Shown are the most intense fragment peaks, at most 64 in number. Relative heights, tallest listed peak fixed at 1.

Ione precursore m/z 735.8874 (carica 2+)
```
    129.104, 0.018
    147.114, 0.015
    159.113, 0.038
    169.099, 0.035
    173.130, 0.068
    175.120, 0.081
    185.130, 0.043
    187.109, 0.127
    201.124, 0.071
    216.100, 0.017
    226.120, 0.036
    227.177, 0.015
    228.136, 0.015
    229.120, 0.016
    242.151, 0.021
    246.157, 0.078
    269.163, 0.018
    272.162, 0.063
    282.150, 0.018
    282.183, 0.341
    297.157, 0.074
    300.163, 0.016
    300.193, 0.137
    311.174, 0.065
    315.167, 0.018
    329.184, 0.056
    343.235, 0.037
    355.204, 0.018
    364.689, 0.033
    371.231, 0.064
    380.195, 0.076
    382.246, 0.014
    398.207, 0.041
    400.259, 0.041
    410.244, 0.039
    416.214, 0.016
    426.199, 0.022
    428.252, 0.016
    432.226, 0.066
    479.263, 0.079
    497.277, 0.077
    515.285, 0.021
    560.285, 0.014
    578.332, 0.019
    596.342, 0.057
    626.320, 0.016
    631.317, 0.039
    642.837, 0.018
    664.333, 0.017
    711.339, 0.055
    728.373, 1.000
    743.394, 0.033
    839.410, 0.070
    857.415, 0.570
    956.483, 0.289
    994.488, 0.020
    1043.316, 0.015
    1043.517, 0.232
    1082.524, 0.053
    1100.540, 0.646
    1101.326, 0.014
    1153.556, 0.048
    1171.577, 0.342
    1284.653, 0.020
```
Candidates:
1. VSLAGSVEPAQGEAR (confident, 99%)
Modifications: none; Intensity explained: 90%; Backbone bonds with an ion: 12 of 14; Source protein: Golgin subfamily A member 2 (GOLGA2, Q08379); Residues: 936-950
Peak assignments:
y7 728.373
y11 1100.540
y8 857.415
y12 1171.577
b3-18 282.183
y9 956.483
y10 1043.517
b3 300.193
b2 187.109
y1 175.120
y2 246.157
b6-18 497.277
int. PAQ 297.157
int. SL 201.124
y8-18 839.410
int. SL-28 173.130
y4 432.226
b4 371.231
int. SLA 272.162
b7-18 596.342
int. SLAG 329.184
y7-17 711.339
y11-18 1082.524
y12-18 1153.556
int. LA 185.130
a5 400.259
b5-18 410.244
y6 631.317
a2 159.113
a4 343.235
b2-18 169.099
y7^2+ 364.689
b8 743.394
int. EPAQ 426.199
int. LAG 242.151
b6 515.285
y13 1284.653
int. AGSV 315.167
y13^2+ 642.837
int. AGS 216.100
b5 428.252
int. VE 229.120
y5 560.285

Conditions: Source species: Homo sapiens. MS/MS fragmentation: HCD.